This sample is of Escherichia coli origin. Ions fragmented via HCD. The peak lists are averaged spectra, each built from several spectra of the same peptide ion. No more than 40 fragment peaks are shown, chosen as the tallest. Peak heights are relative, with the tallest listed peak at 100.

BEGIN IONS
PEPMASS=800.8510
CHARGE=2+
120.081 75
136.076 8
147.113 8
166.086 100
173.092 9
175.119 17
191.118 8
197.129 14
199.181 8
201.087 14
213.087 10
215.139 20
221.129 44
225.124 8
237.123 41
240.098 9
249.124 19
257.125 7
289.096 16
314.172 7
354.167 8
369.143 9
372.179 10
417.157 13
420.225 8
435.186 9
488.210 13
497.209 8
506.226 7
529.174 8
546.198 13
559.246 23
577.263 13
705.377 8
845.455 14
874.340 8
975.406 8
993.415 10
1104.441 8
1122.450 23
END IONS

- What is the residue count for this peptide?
  It contains 14 residues.

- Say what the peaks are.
  y(1) 166.09
y(2) 237.12
b(2) 249.12
b(4) 435.19
b(5) 506.23
b(6) 577.26
b(9) 993.42
b(10) 1122.45
b(5)-H2O 488.21
b(6)-H2O 559.25
b(9)-H2O 975.41
b(10)-H2O 1104.44
a(2) 221.13
internal-EA-CO 173.09
internal-EA 201.09
internal-QQ 257.13
internal-C(cam)Q 289.10
internal-LEA 314.17
internal-ELE-H2O 354.17
internal-ELE 372.18
internal-C(cam)QQ 417.16
internal-C(cam)QQE 546.20
Imm-F 120.08

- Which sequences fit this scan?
  TFGEAAC(cam)QQELEAF - confident

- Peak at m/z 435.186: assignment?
  The peak at m/z 435.186 comes from b(4), that is, the first 4 residues (TFGE), charge 1+.

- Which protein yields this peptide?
  Adenosine deaminase (add, P22333), residues 143 to 156.